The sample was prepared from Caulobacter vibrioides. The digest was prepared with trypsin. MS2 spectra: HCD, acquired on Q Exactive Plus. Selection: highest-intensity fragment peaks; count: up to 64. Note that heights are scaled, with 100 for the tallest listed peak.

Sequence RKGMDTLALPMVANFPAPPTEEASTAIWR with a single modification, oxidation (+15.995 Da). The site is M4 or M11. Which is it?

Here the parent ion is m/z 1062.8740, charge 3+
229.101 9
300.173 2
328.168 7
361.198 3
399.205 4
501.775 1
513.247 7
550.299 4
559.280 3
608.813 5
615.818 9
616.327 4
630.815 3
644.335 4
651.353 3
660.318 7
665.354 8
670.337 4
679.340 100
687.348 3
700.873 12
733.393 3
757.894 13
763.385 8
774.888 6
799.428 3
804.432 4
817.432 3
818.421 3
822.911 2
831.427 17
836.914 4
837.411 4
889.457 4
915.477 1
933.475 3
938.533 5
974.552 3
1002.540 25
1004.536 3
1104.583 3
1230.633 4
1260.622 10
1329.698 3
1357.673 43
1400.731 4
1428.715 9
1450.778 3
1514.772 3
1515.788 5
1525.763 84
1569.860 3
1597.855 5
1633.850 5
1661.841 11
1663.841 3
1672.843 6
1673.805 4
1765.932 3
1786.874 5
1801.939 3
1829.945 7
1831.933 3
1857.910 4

Ion evidence (b10++ at 550.299, b8 at 889.457 and b9 at 1002.540) fits M4, not M11. The modification resides on M4; written in full, RKGM[Oxidation]DTLALPMVANFPAPPTEEASTAIWR.

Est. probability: 99%
Fragment ions:
ion	m/z
y2	361.20
y6	733.39
y7	804.43
y8	933.48
y11	1260.62
y11++	630.82
y12	1357.67
y12++	679.34
y13	1428.72
y14	1525.76
y14++	763.39
y15	1672.84
y15++	836.91
y16	1786.87
y17	1857.91
b7	818.42
b8	889.46
b9	1002.54
b9++	501.78
b10++	550.30
b11	1230.63
b11++	615.82
b12	1329.70
b12++	665.35
b13	1400.73
b13++	700.87
b14	1514.77
b14++	757.89
b15	1661.84
b15++	831.43
b17	1829.95
b17++	915.48
y12-H2O++	670.34
b14-CH4SO	1450.78
b15-CH4SO	1597.86
b15-NH3++	822.91
b17-CH4SO	1765.93
a15	1633.85
a17	1801.94
internal PM	229.10
internal IW	300.17
internal PMV	328.17
internal PMVA	399.21
internal PMVAN	513.25
internal PMVANF	660.32
y15++ isotope	837.41
b14 isotope	1515.79